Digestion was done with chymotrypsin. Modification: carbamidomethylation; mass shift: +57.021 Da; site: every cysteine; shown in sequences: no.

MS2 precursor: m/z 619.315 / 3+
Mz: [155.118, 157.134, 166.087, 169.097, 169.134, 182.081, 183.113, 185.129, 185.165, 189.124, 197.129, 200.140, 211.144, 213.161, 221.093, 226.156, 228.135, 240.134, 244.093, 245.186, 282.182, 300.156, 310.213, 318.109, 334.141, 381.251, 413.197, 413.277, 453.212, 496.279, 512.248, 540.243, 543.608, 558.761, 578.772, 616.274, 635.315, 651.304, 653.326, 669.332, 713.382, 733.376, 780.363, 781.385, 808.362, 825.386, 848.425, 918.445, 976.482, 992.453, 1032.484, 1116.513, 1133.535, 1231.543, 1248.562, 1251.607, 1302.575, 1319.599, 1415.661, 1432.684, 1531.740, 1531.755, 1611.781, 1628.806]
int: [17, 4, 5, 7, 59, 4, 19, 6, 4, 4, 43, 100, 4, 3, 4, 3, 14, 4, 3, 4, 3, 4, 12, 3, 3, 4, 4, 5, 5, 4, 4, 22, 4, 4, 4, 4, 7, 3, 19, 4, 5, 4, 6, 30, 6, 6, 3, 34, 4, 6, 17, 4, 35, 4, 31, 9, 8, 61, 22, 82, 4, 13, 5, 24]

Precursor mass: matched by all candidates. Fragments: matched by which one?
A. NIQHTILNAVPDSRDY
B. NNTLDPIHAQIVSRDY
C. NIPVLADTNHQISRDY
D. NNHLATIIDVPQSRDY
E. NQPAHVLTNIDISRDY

Candidate C: NIPVLADTNHQISRDY. Matched b and y ions by option: 5 for A, 4 for B, 14 for C, 3 for D and 4 for E.

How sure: 99%
What each peak is: 157.134 int LA-CO | 169.134 int PV-CO | 182.081 y1 | 185.129 int LA | 185.165 int VL-CO | 197.129 int PV | 200.140 a2 | 211.144 int IP | 213.161 int VL | 228.135 b2 | 300.156 int LAD | 310.213 int IPV | 381.251 int PVLA | 453.212 y3 | 496.279 int PVLAD | 540.243 y4 | 543.608 y14(3+) | 558.761 y9-NH3(2+) | 616.274 y10-NH3(2+) | 635.315 y5-H2O | 651.304 y11-H2O(2+) | 653.326 y5 | 781.385 y6 | 918.445 y7 | 1032.484 y8 | 1116.513 y9-NH3 | 1133.535 y9 | 1231.543 y10-NH3 | 1248.562 y10 | 1302.575 y11-NH3 | 1319.599 y11 | 1415.661 y12-NH3 | 1432.684 y12 | 1531.755 y13 | 1611.781 y14-NH3 | 1628.806 y14